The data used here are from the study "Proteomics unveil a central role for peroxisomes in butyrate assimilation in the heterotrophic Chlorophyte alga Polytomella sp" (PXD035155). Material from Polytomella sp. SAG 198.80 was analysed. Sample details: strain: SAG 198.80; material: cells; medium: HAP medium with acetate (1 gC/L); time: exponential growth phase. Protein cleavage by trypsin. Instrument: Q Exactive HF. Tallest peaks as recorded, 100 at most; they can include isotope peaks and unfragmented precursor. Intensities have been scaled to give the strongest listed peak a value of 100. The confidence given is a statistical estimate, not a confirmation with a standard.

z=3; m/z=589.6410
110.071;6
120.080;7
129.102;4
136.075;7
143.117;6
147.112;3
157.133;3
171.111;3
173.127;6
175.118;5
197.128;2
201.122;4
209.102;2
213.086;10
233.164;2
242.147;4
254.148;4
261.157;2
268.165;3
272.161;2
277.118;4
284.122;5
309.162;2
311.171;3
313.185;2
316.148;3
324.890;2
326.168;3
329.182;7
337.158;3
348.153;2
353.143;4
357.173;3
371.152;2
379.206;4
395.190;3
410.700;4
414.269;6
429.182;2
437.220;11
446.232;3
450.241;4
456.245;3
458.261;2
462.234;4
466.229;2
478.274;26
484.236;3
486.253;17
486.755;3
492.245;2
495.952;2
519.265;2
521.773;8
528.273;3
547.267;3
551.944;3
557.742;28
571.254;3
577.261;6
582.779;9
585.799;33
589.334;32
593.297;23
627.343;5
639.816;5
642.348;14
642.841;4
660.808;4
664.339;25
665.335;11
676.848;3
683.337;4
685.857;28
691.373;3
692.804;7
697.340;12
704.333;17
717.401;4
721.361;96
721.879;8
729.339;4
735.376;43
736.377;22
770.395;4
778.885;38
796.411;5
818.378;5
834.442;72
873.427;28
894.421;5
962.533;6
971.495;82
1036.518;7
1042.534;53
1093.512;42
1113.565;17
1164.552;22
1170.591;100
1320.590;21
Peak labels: 175.118 is y1, 379.206 is y3, 478.274 is y4, 593.297 is y5, 721.361 is y6, 834.442 is y7, 971.495 is y8, 486.253 is y8 2+, 1042.534 is y9, 521.773 is y9 2+, 1113.565 is y10, 1170.591 is y11, 585.799 is y11 2+, 642.348 is y12 2+, 685.857 is y13 2+, 778.885 is y15 2+, 551.944 is y16 3+, 326.168 is b3, 484.236 is b5, 796.411 is b9, 704.333 is y6-NH3, 676.848 is y13-H2O 2+, 466.229 is b5-H2O, 456.245 is a5, 143.117 is internal-LG-CO, 171.111 is internal-LG, 173.127 is internal-SL-CO, 201.122 is internal-SL, 209.102 is internal-AH, 213.086 is internal-PD, 242.147 is internal-IQ, 284.122 is internal-PDA, 313.185 is internal-LGAA, 329.182 is internal-ASLG, 337.158 is internal-GAAH, 357.173 is internal-IQD, 371.152 is internal-PDAS, 450.241 is internal-AHIQ, 110.071 is immonium H, 120.080 is immonium F, 486.755 is y8 2+ M+1
Candidate peptides:
1. LPDASLGAAHIQDVFGR (prob. 99%)
PTMs: none | Bonds covered: 15 of 16 | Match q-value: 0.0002 | Protein: Cytochrome c peroxidase, mitochondrial (PPAR00522_LOCUS15961, A0A7S0V7B4) | Protein positions: 232-248 | Measured neutral mass: 1765.901 Da